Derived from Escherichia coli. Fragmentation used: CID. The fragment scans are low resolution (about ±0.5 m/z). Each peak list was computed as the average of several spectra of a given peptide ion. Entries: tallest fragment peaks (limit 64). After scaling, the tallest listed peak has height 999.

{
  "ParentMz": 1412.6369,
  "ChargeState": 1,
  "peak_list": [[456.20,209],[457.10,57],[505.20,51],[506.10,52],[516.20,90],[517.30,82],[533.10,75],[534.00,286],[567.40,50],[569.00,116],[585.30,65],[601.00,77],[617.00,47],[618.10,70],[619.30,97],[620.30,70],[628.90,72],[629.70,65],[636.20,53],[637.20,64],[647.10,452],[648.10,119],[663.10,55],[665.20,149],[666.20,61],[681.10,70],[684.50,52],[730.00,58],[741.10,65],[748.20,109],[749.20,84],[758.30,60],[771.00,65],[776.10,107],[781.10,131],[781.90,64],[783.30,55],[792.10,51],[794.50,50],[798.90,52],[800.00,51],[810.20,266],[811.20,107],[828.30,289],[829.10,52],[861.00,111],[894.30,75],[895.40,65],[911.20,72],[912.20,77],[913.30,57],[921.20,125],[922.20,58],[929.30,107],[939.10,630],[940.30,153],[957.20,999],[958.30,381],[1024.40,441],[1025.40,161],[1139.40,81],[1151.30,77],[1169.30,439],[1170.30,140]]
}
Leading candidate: SWDYLYEPDPK (almost certain)
Monoisotopic mass: 1411.6296 Da; Matched intensity: 60%; Protein: ATP synthase gamma chain (atpG, P0ABA6); Residues the ladder does not order: S1-W2, Y4-L5, P8-D9, P10-K11
Identified fragments: 456.20 y(4) | 457.10 y(4) 13C | 647.10 b(5)-H2O | 648.10 b(5)-H2O 13C | 665.20 b(5) | 666.20 b(5) 13C | 748.20 y(6) | 810.20 b(6)-H2O | 811.20 b(6)-H2O 13C | 828.30 b(6) | 929.30 a(7) | 939.10 b(7)-H2O | 957.20 b(7) | 958.30 b(7) 13C | 1024.40 y(8) | 1025.40 y(8) 13C | 1139.40 y(9) | 1169.30 b(9) | 1170.30 b(9) 13C